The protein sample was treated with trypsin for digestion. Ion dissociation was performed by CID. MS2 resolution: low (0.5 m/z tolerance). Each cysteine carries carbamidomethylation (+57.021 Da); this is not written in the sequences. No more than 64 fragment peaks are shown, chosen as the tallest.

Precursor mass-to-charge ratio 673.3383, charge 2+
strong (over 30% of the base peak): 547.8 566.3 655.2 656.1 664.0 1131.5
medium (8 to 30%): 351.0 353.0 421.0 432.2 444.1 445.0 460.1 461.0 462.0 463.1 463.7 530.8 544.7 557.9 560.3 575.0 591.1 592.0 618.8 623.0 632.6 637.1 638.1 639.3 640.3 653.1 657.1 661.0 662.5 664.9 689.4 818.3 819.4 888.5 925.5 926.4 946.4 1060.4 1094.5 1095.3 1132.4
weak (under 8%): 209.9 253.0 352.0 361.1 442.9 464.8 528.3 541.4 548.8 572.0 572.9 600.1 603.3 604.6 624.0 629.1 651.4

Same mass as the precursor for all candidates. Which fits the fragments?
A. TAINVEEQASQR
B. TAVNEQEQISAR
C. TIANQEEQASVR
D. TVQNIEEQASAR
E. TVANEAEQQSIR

Option C. b and y ion matches: 5 for A, 2 for B, 13 for C, 4 for D and 2 for E.

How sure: 99%
Fragment matches:
361.1  y3
432.2  y4
528.3  b5
530.8  y9++
560.3  y5
566.3  y10++
623.0  y11++
664.0  prec-H2O++
689.4  y6
818.3  y7
819.4  y7 isotope
946.4  y8
1060.4  y9
1131.5  y10
1132.4  y10 isotope